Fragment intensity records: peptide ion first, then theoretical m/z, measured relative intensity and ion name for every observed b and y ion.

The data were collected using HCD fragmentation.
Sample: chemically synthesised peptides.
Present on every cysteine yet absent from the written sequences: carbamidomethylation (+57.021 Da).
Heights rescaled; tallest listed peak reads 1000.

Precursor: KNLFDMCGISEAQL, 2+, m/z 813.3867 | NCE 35
132.102, int 318 y1
260.160, int 795 y2
331.198, int 227 y3
356.229, int 364 b3
455.202, int 45 b7^2+
483.712, int 91 b8^2+
503.298, int 477 b4
540.254, int 68 b9^2+
583.770, int 227 b10^2+
618.325, int 614 b5
648.292, int 68 b11^2+
749.365, int 500 b6
909.396, int 364 b7
966.417, int 1000 b8
1079.501, int 818 b9
1166.533, int 205 b10
1295.576, int 182 b11
1366.613, int 136 b12

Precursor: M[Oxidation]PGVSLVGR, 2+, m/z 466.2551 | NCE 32
175.119, int 90 y1
232.140, int 110 y2
245.095, int 220 b2
302.117, int 90 b3
331.209, int 160 y3
392.737, int 330 y8^2+
401.185, int 60 b4
444.293, int 260 y4
531.325, int 1000 y5
630.393, int 280 y6
687.415, int 770 y7
784.468, int 520 y8

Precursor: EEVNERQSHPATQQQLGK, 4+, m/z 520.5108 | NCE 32
147.113, int 341 y1
204.134, int 1000 y2
259.092, int 59 b2
287.171, int 35 y5^2+
317.218, int 706 y3
445.277, int 318 y4
485.769, int 553 y9^2+
502.903, int 35 b13^3+
536.613, int 188 y14^3+
573.336, int 294 y5
574.627, int 753 y15^3+
607.650, int 835 y16^3+
639.297, int 165 b11^2+
650.664, int 177 y17^3+
689.821, int 424 b12^2+
753.850, int 200 b13^2+
802.442, int 282 y7
873.479, int 82 y8
970.532, int 247 y9

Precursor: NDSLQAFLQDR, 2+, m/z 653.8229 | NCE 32
175.119, int 250 y1
230.077, int 730 b2
290.146, int 110 y2
317.109, int 300 b3
418.204, int 220 y3
439.230, int 10 y7^2+
531.289, int 350 y4
558.252, int 30 b5
629.289, int 40 b6
678.357, int 630 y5
749.394, int 1000 y6
877.453, int 930 y7
990.537, int 310 y8
1077.569, int 310 y9
1192.596, int 20 y10

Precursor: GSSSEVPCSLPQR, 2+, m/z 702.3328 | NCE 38
145.061, int 40 b2
175.119, int 90 y1
303.178, int 10 y2
400.230, int 220 y3
429.219, int 100 y7^2+
448.167, int 40 b5
513.314, int 50 y4
600.346, int 80 y5
760.377, int 70 y6
857.430, int 1000 y7
956.498, int 110 y8
1085.541, int 30 y9
1172.573, int 20 y10

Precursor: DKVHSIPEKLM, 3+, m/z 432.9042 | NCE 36
150.058, int 470 y1
240.632, int 420 b4^2+
244.129, int 160 b2
263.142, int 140 y2
284.148, int 620 b5^2+
309.170, int 1000 y5^2+
340.690, int 110 b6^2+
343.198, int 80 b3
391.237, int 440 y3
477.758, int 20 y8^2+
480.257, int 340 b4
517.785, int 20 b9^2+
520.280, int 110 y4
527.292, int 10 y9^2+
567.289, int 350 b5
617.333, int 520 y5
680.373, int 80 b6
730.417, int 20 y6
906.468, int 30 b8

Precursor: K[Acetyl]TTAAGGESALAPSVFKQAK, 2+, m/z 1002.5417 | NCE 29
147.113, int 30 y1
272.160, int 230 b2
346.208, int 70 y3
373.208, int 220 b3
444.245, int 160 b4
474.303, int 140 y4
515.282, int 120 b5
621.372, int 230 y5
720.440, int 50 y6
816.441, int 50 y17^2+
866.965, int 180 y18^2+
904.525, int 1000 y8
975.562, int 460 y9
1088.646, int 280 y10
1159.683, int 190 y11
1246.715, int 270 y12
1375.758, int 50 y13
1432.779, int 180 y14
1489.801, int 530 y15
1560.838, int 210 y16
1631.875, int 50 y17

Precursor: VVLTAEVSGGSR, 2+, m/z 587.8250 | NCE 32
175.119, int 40 y1
199.144, int 820 b2
262.151, int 10 y2
312.228, int 110 b3
319.172, int 20 y3
376.194, int 160 y4
413.276, int 50 b4
432.215, int 20 y9^2+
463.226, int 390 y5
484.313, int 20 b5
488.757, int 20 y10^2+
562.294, int 380 y6
613.356, int 20 b6
691.337, int 480 y7
762.374, int 700 y8
863.422, int 1000 y9
976.506, int 970 y10
1075.574, int 50 y11

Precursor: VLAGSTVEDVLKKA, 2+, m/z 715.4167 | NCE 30
213.160, int 990 b2
218.150, int 390 y2
284.197, int 230 b3
341.218, int 110 b4
346.245, int 250 y3
459.329, int 140 y4
529.298, int 100 b6
545.311, int 70 y10^2+
558.397, int 120 y5
573.822, int 250 y11^2+
609.340, int 1000 y12^2+
665.882, int 560 y13^2+
670.893, int 110 b13^2+
673.424, int 110 y6
802.467, int 220 y7
872.436, int 150 b9
901.535, int 170 y8
1002.583, int 240 y9
1084.589, int 50 b11
1089.615, int 160 y10
1146.636, int 490 y11
1217.674, int 1000 y12

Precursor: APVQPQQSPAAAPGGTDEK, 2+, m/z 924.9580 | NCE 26
276.155, int 100 y2
396.224, int 800 b4
703.326, int 1000 y7
727.350, int 600 y15^2+
749.394, int 100 b7
774.363, int 300 y8
791.379, int 300 y16^2+
836.426, int 200 b8
889.439, int 200 y18^2+
916.437, int 400 y10
1013.490, int 400 y11
1075.553, int 200 b11
1100.522, int 200 y12
1146.590, int 500 b12
1453.692, int 600 y15

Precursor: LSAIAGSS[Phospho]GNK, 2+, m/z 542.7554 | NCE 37
147.113, int 580 y1
201.123, int 830 b2
261.156, int 230 y2
272.160, int 790 b3
318.177, int 510 y3
485.176, int 100 y4
629.229, int 460 y6
700.266, int 1000 y7
813.350, int 190 y8
884.387, int 180 y9
971.419, int 130 y10

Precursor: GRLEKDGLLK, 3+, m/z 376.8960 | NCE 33
147.113, int 840 y1
214.130, int 700 b2
260.197, int 600 y2
292.679, int 20 b5^2+
327.214, int 420 b3
350.193, int 380 b6^2+
373.281, int 80 y3
378.704, int 280 b7^2+
430.302, int 460 y4
435.246, int 120 b8^2+
456.257, int 1000 b4
545.329, int 420 y5
584.352, int 340 b5
673.424, int 60 y6
699.378, int 200 b6
756.400, int 200 b7
869.484, int 140 b8

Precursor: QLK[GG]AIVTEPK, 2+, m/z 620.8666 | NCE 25
147.113, int 30 y1
242.150, int 130 b2
244.166, int 840 y2
373.208, int 110 y3
474.256, int 340 y4
484.288, int 170 b3
500.295, int 350 y8^2+
555.325, int 1000 b4
556.837, int 120 y9^2+
573.324, int 600 y5
668.409, int 50 b5
686.408, int 340 y6
757.445, int 780 y7
997.568, int 90 b8
999.583, int 440 y8

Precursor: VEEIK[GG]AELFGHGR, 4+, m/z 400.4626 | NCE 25
175.119, int 130 y1
185.103, int 90 y3^2+
213.614, int 100 y4^2+
229.118, int 600 b2
232.140, int 150 y2
287.148, int 320 y5^2+
343.690, int 370 y6^2+
358.161, int 330 b3
369.199, int 200 y3
376.868, int 180 y9^3+
408.212, int 220 y7^2+
414.563, int 180 y10^3+
426.221, int 1000 y4
443.730, int 850 y8^2+
456.570, int 250 b11^3+
457.235, int 70 b7^2+
457.577, int 40 y11^3+
471.245, int 130 b4
475.577, int 530 b12^3+
500.592, int 70 y12^3+
564.799, int 340 y9^2+
573.289, int 780 y5
621.341, int 110 y10^2+
684.351, int 130 b11^2+
686.373, int 290 y6
815.416, int 100 y7
886.453, int 60 y8